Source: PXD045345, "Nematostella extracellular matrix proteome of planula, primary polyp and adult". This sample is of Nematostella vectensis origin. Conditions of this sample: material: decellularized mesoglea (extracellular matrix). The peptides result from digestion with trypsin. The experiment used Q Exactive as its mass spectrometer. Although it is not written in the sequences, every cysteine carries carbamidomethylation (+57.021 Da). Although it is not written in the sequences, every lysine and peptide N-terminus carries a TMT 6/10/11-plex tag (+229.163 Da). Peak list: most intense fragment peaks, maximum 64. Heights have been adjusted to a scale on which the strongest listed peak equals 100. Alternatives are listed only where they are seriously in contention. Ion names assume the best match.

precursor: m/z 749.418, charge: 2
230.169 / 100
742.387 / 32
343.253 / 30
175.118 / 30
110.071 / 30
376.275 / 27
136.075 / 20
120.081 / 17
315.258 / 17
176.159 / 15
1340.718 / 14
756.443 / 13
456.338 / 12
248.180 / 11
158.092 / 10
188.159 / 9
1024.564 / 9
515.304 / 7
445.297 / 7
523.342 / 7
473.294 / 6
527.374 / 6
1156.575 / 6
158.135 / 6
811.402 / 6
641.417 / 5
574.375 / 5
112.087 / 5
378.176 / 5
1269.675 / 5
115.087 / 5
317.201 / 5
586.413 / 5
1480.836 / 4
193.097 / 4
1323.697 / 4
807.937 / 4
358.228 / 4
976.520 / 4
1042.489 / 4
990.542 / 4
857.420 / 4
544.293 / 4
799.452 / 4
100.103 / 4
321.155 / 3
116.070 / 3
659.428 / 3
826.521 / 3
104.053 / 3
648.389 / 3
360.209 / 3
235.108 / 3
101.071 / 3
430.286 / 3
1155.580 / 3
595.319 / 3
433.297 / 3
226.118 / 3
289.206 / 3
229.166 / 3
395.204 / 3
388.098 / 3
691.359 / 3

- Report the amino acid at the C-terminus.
  Arginine, R.

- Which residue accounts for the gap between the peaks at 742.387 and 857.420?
  With a residue mass of 115.027, asparagine (N) with deamidation matches the gap of 115.033.

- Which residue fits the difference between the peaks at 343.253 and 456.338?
  They sit 113.085 apart, and that matches leucine or isoleucine (L/I) (residue mass 113.084).

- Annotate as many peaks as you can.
  m/z 175.118: y1 +R
m/z 395.204: y3 +GY
m/z 595.319: y5 +SL
m/z 742.387: y6 +F
m/z 857.420: y7 +N[Deamidated]
m/z 1042.489: y9 +AN
m/z 1155.580: y10 +I
m/z 343.253: b1 +L
m/z 456.338: b2 +I
m/z 527.374: b3 +A
m/z 641.417: b4 +N
m/z 756.443: b5 +N[Deamidated]
m/z 990.542: b7 +FS
m/z 158.092: y1-NH3
m/z 321.155: y2-NH3
m/z 378.176: y3-NH3
m/z 315.258: a1
m/z 112.087: Imm-R-NH3
m/z 120.081: Imm-F
m/z 136.075: Imm-Y
m/z 230.169: tag ion

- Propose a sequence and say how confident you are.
  1. LIANN[Deamidated]FSLGYR | very high, 99%

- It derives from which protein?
  Voltage-dependent anion-selective channel protein 2 (NEMVEDRAFT_v1g194326, A7SWS9), residues 165 to 175.

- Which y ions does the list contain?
  y1, y3, y5, y6, y7, y9 and y10.

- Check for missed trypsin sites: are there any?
  Count: 0.

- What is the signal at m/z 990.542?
  m/z 990.542, ion b7, the first 7 residues (LIANNFS), charge 1+.